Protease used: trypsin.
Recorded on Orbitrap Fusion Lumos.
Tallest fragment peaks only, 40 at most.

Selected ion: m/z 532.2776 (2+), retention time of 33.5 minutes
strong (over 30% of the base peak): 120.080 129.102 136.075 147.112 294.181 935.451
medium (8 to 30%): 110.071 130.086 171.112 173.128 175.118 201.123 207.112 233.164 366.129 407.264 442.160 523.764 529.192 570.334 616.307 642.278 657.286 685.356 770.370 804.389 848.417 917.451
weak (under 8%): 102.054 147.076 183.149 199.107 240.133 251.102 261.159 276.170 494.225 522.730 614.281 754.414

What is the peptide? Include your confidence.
{"KSYDYLFK": 0.99}

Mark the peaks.
imm F = 120.080, y1-H2O = 129.102, y1-NH3 = 130.086, imm Y = 136.075, y1 = 147.112, b2-NH3 = 199.107, internal LF-CO = 233.164, internal SY = 251.102, internal LF = 261.159, y2-H2O = 276.170, y2 = 294.181, internal SYD = 366.129, y3 = 407.264, internal YDY = 442.160, b4 = 494.225, parent-NH3^2+ = 523.764, internal SYDY = 529.192, y4 = 570.334, b5 = 657.286, y5 = 685.356, b6 = 770.370, y6 = 848.417, y7 = 935.451

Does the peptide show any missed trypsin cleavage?
1; cleavage was missed after K1.

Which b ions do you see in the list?
b4, b5 and b6.

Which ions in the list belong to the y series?
y1, y2, y3, y4, y5, y6 and y7.

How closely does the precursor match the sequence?
Theoretical m/z 532.2766; mass error +1.9 ppm.